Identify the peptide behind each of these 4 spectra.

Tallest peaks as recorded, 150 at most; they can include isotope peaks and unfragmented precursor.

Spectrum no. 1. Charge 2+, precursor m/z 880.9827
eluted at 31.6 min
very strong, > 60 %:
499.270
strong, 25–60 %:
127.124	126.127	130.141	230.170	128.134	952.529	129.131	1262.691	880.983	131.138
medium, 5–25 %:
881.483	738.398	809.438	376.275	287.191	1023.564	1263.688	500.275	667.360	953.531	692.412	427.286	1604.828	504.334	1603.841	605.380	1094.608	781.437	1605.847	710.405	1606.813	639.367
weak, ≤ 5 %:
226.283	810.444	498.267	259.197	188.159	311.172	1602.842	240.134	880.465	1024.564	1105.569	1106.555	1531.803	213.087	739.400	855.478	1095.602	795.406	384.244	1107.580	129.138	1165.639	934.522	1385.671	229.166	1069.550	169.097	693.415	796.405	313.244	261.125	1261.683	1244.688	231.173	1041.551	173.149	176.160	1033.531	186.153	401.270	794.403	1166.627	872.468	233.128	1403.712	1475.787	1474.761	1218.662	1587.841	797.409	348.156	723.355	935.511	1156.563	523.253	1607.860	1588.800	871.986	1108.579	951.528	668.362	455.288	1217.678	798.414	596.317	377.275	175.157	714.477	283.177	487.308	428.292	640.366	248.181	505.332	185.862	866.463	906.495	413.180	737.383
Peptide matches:
1. [TMT6plex]-GPDPAAAPYSTQK[TMT6plex] - 0.99
Chemical formula: C73[13C]8H127N17[15N]2O24
Protein match: Protein ITPRID2 (ITPRID2, P28290)
Observed mass: 1759.951 Da
Ion assignments:
126.127  reporter ion
127.124  reporter ion
128.134  reporter ion
129.131  reporter ion
129.138  reporter ion
130.141  reporter ion
131.138  reporter ion
169.097  int. PA
213.087  int. PD
230.170  cleaved tag
231.173  cleaved tag isotope
233.128  int. PY-CO
240.134  int. PAA
259.197  a1
261.125  int. PY
287.191  b1
311.172  int. PAAA
348.156  int. PYS
376.275  y1
377.275  y1 isotope
384.244  b2
487.308  y2-NH3
499.270  b3
500.275  b3 isotope
504.334  y2
505.332  y2 isotope
523.253  int. PDPAAA
605.380  y3
639.367  a5
640.366  a5 isotope
667.360  b5
668.362  b5 isotope
692.412  y4
693.415  y4 isotope
710.405  a6
738.398  b6
739.400  b6 isotope
781.437  a7
809.438  b7
810.444  b7 isotope
855.478  y5
872.468  prec-NH3^2+
880.983  prec^2+
881.483  prec^2+ isotope
906.495  b8
934.522  y6-H2O
935.511  y6-NH3
952.529  y6
953.531  y6 isotope
1023.564  y7
1024.564  y7 isotope
1041.551  a9
1069.550  b9
1094.608  y8
1095.602  y8 isotope
1165.639  y9
1244.688  y10-H2O
1262.691  y10
1263.688  y10 isotope
1474.761  y12

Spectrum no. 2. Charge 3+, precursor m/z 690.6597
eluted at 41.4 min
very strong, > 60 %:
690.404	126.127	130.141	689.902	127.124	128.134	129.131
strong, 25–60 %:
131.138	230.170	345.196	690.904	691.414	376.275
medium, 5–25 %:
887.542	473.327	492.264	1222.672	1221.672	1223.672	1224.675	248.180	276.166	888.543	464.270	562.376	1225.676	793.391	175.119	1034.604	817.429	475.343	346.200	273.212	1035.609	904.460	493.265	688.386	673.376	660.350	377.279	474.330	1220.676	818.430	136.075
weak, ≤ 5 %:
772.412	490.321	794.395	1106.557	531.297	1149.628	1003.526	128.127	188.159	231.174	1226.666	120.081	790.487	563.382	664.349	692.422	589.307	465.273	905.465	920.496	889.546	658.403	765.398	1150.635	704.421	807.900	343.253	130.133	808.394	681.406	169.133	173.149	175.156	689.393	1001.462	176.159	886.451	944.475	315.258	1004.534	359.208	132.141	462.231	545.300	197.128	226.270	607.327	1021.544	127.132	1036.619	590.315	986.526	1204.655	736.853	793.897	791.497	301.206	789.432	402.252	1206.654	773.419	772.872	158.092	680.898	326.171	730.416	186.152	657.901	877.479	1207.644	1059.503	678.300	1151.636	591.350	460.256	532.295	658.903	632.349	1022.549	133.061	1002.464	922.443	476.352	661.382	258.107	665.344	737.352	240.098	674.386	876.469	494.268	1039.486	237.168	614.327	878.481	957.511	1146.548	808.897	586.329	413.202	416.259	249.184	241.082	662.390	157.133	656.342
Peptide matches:
1. [TMT6plex]-ETFGEMSDGDVQEQLR - 0.90
Chemical formula: C83[13C]4H137N22[15N]O33S
Protein match: Matrix-remodeling-associated protein 7 (MXRA7, P84157)
Observed mass: 2068.957 Da
Ion assignments:
120.081  imm F
126.127  reporter ion
127.124  reporter ion
127.132  reporter ion
128.127  reporter ion
128.134  reporter ion
129.131  reporter ion
130.133  reporter ion
130.141  reporter ion
131.138  reporter ion
132.141  reporter ion isotope
158.092  y1-NH3
175.119  y1
230.170  cleaved tag
231.174  cleaved tag isotope
359.208  b1
416.259  y3
460.256  b2
545.300  y4
607.327  b3
656.342  y5-NH3
664.349  b4
765.398  a5
793.391  b5
794.395  b5 isotope
944.475  y8
1059.503  y9
1146.548  y10

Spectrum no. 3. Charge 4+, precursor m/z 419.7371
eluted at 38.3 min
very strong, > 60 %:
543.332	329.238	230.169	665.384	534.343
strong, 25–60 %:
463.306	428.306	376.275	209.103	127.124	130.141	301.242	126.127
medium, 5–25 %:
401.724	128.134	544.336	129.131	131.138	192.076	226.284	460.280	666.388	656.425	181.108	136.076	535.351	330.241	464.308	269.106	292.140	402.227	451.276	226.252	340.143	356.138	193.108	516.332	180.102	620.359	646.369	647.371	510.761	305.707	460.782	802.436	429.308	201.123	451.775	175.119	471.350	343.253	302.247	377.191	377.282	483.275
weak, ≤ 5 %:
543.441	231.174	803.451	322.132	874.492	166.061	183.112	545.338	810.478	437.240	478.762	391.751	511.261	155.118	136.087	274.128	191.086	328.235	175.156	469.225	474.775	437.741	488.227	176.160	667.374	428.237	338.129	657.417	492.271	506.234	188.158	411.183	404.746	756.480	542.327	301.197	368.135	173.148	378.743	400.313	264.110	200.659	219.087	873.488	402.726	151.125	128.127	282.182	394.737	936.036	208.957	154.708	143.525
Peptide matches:
1. [TMT6plex]-VVDLM[Oxidation]AHMASK[TMT6plex] - 0.99
Chemical formula: C67[13C]8H128N16[15N]2O20S2
Protein match: Glyceraldehyde-3-phosphate dehydrogenase (GAPDH, P04406)
Observed mass: 1674.919 Da
Ion assignments:
126.127  reporter ion
127.124  reporter ion
128.127  reporter ion
128.134  reporter ion
129.131  reporter ion
130.141  reporter ion
131.138  reporter ion
181.108  int. AH-CO
209.103  int. AH
230.169  cleaved tag
231.174  cleaved tag isotope
269.106  int. HM
301.242  a1
302.247  a1 isotope
329.238  b1
330.241  b1 isotope
340.143  int. AHM
356.138  int. M[Oxidation]AH
376.275  y1
377.282  y1 isotope
400.313  a2
401.724  y5^2+
402.227  y5^2+ isotope
402.726  y5^2+ 2nd isotope
411.183  int. AHMA
428.237  y6-H2O^2+
428.306  b2
429.308  b2 isotope
437.240  y6^2+
437.741  y6^2+ isotope
463.306  y2
464.308  y2 isotope
478.762  y7-CH4SO^2+
510.761  y7^2+
511.261  y7^2+ isotope
516.332  y3-H2O
534.343  y3
535.351  y3 isotope
543.332  b3
544.336  b3 isotope
545.338  b3 2nd isotope
647.371  y4-H2O
665.384  y4
666.388  y4 isotope
802.436  y5
803.451  b5
874.492  b6

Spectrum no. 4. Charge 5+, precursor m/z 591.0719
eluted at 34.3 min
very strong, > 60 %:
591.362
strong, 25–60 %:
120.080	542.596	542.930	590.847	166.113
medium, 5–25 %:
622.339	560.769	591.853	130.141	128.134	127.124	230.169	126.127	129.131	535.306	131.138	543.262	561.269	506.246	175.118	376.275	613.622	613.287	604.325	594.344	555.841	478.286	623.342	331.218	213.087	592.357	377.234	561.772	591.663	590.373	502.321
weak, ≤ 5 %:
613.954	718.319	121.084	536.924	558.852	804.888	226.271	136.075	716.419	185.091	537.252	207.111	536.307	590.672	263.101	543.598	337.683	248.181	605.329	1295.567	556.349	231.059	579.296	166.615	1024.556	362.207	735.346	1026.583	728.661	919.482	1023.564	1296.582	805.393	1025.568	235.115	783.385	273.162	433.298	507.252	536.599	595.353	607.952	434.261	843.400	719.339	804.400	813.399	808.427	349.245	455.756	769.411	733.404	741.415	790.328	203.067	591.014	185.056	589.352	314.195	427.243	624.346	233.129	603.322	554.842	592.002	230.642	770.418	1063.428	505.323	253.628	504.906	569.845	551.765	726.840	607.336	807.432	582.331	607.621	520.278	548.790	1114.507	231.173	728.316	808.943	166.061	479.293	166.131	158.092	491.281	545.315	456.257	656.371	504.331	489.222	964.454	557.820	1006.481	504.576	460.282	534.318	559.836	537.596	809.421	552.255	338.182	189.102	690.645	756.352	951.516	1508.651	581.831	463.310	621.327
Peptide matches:
1. [TMT6plex]-FTGSFDDDPDPHRDPYGEEVDRR - 0.99
Chemical formula: C124[13C]4H184N35[15N]O45
Protein match: Protein transport protein Sec16A (SEC16A, O15027)
Observed mass: 2950.323 Da
Ion assignments:
120.080  imm F
121.084  imm F isotope
126.127  reporter ion
127.124  reporter ion
128.134  reporter ion
129.131  reporter ion
130.141  reporter ion
131.138  reporter ion
136.075  imm Y
158.092  y1-NH3
166.113  y2^2+
166.615  y2^2+ isotope
175.118  y1
185.091  int. DP-CO
203.067  int. DD-CO
213.087  int. DP
230.169  cleaved tag
231.059  int. DD
231.173  cleaved tag isotope
263.101  int. FD
273.162  y4^2+
314.195  y2-NH3
331.218  y2
337.683  y5^2+
338.182  y5^2+ isotope
349.245  a1
377.234  b1
460.282  b2-H2O
478.286  b2
479.293  b2 isotope
506.246  int. DPHR
507.252  int. DPHR isotope
535.306  b3
536.307  b3 isotope
542.596  y13^3+
542.930  y13^3+ isotope
543.262  y13^3+ 2nd isotope
543.598  y13^3+ 3rd isotope
545.315  y4
551.765  y9-H2O^2+
552.255  y9-NH3^2+
560.769  y9^2+
561.269  y9^2+ isotope
561.772  y9^2+ 2nd isotope
594.344  a4
604.325  b4-H2O
605.329  b4-H2O isotope
613.287  y15^3+
613.622  y15^3+ isotope
613.954  y15^3+ 2nd isotope
622.339  b4
623.342  b4 isotope
624.346  b4 2nd isotope
728.316  y18^3+
741.415  a5
756.352  y12-NH3^2+
769.411  b5
770.418  b5 isotope
804.400  y13-H2O^2+
804.888  y13-NH3^2+
805.393  y13-NH3^2+ isotope
813.399  y13^2+
843.400  y7-NH3

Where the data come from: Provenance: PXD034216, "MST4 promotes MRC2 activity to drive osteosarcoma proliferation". Sample origin: Homo sapiens. Sample details: strain: SaOS-2; material: osteosarcoma cells; tmt mix: MST4 overexpression and empty vector control, three replicates each. Proteins were cut into peptides with trypsin. The spectra come from Orbitrap Fusion, and fragmentation was by HCD.